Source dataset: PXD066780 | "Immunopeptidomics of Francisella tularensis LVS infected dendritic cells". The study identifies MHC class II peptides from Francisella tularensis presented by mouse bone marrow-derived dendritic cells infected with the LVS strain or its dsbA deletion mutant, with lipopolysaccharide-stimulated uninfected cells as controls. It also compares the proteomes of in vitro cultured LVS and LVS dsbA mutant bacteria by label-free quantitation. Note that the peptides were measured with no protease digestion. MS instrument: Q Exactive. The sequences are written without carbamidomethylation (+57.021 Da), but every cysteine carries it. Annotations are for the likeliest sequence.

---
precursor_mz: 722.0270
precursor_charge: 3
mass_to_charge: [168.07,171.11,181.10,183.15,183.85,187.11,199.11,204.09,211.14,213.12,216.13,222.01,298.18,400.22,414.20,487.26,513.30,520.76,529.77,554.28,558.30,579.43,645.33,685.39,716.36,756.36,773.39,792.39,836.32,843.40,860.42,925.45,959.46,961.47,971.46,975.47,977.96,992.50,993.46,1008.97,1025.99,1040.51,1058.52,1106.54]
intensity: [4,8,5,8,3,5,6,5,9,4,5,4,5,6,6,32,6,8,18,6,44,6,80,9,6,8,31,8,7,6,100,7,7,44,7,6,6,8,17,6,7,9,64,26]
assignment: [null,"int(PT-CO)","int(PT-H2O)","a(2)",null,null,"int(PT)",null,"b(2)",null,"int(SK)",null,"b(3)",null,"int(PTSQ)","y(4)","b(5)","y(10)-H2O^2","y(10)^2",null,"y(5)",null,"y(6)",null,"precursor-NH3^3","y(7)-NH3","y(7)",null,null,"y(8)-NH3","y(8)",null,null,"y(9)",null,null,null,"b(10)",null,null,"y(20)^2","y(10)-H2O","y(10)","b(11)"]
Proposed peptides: {"IPSSKSTGFSNPTSQSASQRP": "almost certain"}
Modifications: none; Formula: C90H146N28O34; Calculated monoisotopic mass: 2163.0556 Da; Share of listed intensity explained: 82%; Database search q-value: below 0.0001; From protein: Coiled-coil domain containing 28A (Ccdc28a, Q8CEI3); Residues: 29-49; Organism: Mus musculus